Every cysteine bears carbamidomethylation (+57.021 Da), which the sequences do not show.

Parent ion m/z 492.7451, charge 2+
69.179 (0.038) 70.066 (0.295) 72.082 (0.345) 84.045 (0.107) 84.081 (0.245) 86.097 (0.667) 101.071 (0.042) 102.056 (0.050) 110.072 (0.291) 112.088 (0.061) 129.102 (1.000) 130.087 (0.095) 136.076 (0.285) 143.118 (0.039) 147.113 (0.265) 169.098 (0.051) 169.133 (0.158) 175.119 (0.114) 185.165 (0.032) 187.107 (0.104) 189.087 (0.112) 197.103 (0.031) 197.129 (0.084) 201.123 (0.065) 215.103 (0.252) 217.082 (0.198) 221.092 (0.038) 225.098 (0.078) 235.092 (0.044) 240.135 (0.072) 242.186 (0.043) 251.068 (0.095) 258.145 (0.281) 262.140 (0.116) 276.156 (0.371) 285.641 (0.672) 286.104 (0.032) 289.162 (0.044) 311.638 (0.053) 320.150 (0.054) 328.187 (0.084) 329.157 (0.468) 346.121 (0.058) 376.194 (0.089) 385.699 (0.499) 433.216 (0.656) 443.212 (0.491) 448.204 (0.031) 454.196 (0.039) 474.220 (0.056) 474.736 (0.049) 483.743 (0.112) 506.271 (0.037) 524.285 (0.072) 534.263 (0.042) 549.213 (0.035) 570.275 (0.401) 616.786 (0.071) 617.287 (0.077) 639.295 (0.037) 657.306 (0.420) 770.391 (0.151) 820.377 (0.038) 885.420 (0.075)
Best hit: VDLSHGSGGR
Match confidence: 0.99
Could also be: n/a
PTMs: none | Chemical formula: C39H65N15O15 | Theoretical neutral mass: 983.4785 Da | Error: -2.9 ppm | Matched intensity: 57% | Neutral mass: 983.476 Da
Fragment annotation: 72.082: imm(V); 86.097: imm(L/I); 110.072: imm(H); 112.088: imm(R-NH3); 175.119: y1; 187.107: a2; 197.103: internal-SH-CO; 201.123: internal-LS; 215.103: b2; 225.098: internal-SH; 285.641: y6^2+; 289.162: y3; 320.150: y7-H2O^2+; 328.187: b3; 329.157: y7^2+; 376.194: y4; 385.699: y8^2+; 433.216: y5; 443.212: y9^2+; 483.743: p-H2O^2+; 534.263: b5-H2O; 570.275: y6; 639.295: y7-H2O; 657.306: y7; 770.391: y8; 885.420: y9

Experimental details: Species of origin: Methylocystis hydrogenophila. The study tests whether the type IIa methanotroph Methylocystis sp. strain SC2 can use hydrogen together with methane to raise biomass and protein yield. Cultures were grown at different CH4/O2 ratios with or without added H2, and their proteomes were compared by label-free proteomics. Recorded for this sample: strain: SC2; material: cells. Digested with trypsin. What were the spectra measured on? Q Exactive.